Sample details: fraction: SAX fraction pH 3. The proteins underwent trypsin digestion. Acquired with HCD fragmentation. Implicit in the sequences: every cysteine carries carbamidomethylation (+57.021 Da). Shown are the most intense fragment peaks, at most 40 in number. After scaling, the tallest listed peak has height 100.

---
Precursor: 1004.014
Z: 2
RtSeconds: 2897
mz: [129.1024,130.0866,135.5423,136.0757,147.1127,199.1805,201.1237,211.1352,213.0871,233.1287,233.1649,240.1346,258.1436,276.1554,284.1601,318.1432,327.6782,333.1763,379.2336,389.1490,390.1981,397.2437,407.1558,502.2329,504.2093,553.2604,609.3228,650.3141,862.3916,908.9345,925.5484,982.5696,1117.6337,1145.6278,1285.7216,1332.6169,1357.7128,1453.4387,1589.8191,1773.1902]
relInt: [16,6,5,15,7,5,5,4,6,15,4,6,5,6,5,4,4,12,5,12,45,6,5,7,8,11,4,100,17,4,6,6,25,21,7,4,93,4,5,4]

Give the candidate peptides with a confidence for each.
{"LLAAERAVTGYPDPYGGEK": "high, 99%"}

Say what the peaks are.
y1-H2O+ (129.1024) | y1-NH3+ (130.0866) | imm(Y) (136.0757) | y1+ (147.1127) | a2+ (199.1805) | VT internal (201.1237) | PD internal (213.0871) | y2-H2O+ (258.1436) | y2+ (276.1554) | GYP internal (318.1432) | y3+ (333.1763) | y4+ (390.1981) | YGGE internal (407.1558) | PYGGE internal (504.2093) | y5+ (553.2604) | y6+ (650.3141) | y8+ (862.3916) | b9+ (925.5484) | b10+ (982.5696) | a11+ (1117.6337) | b11+ (1145.6278) | b13+ (1357.7128)

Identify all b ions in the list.
b9, b10, b11 and b13.

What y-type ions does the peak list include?
y1, y2, y3, y4, y5, y6 and y8.

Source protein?
Epiplakin (Eppk1, Q8R0W0), residues 119 to 137.